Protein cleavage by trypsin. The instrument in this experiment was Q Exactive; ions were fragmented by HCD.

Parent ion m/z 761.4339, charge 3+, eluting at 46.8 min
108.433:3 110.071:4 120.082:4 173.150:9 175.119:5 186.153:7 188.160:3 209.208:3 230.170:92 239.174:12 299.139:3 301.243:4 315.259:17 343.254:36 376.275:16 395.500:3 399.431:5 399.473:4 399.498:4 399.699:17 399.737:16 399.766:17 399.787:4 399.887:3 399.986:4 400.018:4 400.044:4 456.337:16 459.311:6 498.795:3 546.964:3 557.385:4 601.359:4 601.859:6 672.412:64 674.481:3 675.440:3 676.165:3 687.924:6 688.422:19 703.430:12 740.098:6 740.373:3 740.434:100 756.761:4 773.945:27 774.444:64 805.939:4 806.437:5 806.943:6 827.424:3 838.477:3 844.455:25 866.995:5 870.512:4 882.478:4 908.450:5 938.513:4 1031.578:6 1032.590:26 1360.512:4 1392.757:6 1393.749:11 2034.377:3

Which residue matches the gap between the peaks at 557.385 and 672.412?
Peak-to-peak difference 115.027; matches aspartate (D), residue mass 115.027.

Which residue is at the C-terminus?
Lysine, K.

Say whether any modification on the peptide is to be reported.
Yes, report a TMT 6/10/11-plex tag on the N-terminus, a TMT 6/10/11-plex tag on K8, carbamidomethylation on C10, oxidation on M12 and a TMT 6/10/11-plex tag on K13.

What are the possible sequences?
(tmt)-LITDPTFK(tmt)PC(cam)QM(ox)K(tmt) - 99%

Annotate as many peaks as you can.
y1+ +K(tmt): 376.28
y5+: 908.45
y9++: 805.94
b1+ +(tmt)-L: 343.25
b2+ +I: 456.34
b3+ +T: 557.39
b4+ +D: 672.41
b6+ +PT: 870.51
b8++ +FK(tmt): 687.92
y2-CH4SO+: 459.31
y5-CH4SO+: 844.46
y9-CH4SO++: 773.95
a1+: 315.26
prec-CH4SO+++: 740.10
internal-PTFK(tmt): 703.43
imm F: 120.08
whole tag: 230.17
y9++ isotope: 806.44
y9++ 2nd isotope: 806.94

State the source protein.
Presequence protease, mitochondrial (Pitrm1, A0A0G2K6D5), residues 840 to 852.

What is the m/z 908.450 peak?
The peak at m/z 908.450 belongs to y5+, i.e. the last 5 residues (PCQMK), charge 1+.

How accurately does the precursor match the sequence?
The m/z calculates to 761.4334, so the error is +0.7 ppm.